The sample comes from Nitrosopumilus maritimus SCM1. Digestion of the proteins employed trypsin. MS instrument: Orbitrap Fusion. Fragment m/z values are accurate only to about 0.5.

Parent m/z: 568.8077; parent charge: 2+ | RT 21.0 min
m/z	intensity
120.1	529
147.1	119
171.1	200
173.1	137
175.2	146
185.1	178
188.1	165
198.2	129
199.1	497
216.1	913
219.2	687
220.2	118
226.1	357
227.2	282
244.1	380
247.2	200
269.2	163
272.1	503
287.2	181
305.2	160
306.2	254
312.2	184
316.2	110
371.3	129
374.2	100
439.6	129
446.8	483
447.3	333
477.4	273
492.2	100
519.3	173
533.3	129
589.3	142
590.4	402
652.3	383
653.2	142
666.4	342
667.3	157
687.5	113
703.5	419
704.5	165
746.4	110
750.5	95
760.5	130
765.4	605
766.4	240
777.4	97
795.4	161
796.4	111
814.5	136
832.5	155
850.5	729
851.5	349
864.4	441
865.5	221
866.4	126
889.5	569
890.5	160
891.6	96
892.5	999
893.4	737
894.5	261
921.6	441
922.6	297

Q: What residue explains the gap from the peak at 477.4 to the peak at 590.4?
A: Gap of 113.0 observed, consistent with residue mass 113.1 for leucine or isoleucine (L/I).

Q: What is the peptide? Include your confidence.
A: NTAFLINTSR [almost certain]

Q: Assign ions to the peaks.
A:
y1 175.2
y4 477.4
y5 590.4
y6 703.5
y7 850.5
y8 921.6
b2 216.1
b3 287.2
y7-H2O 832.5
b2-H2O 198.2
b2-NH3 199.1
b3-H2O 269.2
a2 188.1
a5 519.3
imm. F 120.1
y6 isotope 704.5
y7 isotope 851.5
y8 isotope 922.6

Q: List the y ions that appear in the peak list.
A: y1, y4, y5, y6, y7 and y8.